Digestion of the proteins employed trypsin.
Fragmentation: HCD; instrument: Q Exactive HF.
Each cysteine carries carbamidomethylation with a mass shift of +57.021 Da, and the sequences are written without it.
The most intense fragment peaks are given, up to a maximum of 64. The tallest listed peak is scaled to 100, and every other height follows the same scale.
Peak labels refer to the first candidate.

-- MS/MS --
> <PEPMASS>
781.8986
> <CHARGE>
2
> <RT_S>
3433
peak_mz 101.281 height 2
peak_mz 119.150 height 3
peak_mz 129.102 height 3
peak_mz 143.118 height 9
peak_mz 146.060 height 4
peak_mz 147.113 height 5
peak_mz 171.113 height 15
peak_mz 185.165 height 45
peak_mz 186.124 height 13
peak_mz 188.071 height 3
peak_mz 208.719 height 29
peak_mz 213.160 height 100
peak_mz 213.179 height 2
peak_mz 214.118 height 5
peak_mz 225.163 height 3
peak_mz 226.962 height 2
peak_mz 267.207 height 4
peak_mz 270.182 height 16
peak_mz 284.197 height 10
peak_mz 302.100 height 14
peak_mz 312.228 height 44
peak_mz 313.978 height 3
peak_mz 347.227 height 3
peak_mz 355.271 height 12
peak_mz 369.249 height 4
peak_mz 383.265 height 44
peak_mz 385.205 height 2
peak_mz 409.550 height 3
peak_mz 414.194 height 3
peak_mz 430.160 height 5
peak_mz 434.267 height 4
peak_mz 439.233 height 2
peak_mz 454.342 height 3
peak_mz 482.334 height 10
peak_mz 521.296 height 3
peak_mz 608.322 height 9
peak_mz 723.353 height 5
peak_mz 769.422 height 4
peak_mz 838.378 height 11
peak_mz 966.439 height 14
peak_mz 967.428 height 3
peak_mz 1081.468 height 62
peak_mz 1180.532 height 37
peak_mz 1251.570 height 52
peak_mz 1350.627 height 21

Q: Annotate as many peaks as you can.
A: 213.160: b2, 1081.468: y10, 1251.570: y12, 185.165: a2, 312.228: b3, 383.265: b4, 1180.532: y11, 270.182: int(VAV), 171.113: int(VA), 966.439: y9, 355.271: a4, 838.378: y8, 284.197: int(LVA), 482.334: b5, 143.118: int(VA-CO), 608.322: y6, 723.353: y7, 147.113: y1, 454.342: a5, 129.102: y1-H2O, 521.296: y5, 347.227: y3

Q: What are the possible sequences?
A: VLVAVDQDDSSSSIK (0.99)

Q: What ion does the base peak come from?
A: At m/z 213.160 the ion is b2, which denotes the first 2 residues (VL), charge 1+.

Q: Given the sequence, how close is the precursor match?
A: By calculation the m/z is 781.8990, which means an error of -0.6 ppm.